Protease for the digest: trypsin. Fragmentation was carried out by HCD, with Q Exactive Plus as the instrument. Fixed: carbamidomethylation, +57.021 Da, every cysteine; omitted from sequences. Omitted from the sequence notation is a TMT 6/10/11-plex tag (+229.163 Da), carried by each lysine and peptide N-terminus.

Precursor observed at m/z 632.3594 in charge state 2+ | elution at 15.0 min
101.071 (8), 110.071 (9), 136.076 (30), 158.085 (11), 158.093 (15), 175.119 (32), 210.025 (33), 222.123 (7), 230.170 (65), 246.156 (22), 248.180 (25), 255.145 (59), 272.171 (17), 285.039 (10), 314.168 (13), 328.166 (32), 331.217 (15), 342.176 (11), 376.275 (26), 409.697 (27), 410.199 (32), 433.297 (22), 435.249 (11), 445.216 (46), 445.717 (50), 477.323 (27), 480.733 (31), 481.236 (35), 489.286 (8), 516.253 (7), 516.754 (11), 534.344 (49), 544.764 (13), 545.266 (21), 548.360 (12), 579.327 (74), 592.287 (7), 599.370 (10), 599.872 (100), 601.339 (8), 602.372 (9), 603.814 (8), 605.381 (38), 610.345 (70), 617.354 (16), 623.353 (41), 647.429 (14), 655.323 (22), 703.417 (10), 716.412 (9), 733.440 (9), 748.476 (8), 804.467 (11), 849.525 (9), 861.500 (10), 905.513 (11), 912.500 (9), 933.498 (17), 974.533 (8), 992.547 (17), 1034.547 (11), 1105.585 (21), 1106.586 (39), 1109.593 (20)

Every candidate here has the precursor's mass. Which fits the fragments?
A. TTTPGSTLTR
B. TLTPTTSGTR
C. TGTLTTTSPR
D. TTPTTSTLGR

It's C: TGTLTTTSPR. A count of matched b and y ions gives 3 for A, 3 for B, 10 for C and 3 for D.

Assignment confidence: very strong, 99%
Assignments:
ion	m/z
y1-NH3	158.093
y1	175.119
whole tag	230.170
y2-NH3	255.145
y2	272.171
b1	331.217
y3-NH3	342.176
b3	489.286
b4	602.372
precursor-H2O++	623.353
b5	703.417
b6	804.467
b7	905.513
y9	933.498
b8-H2O	974.533
b8	992.547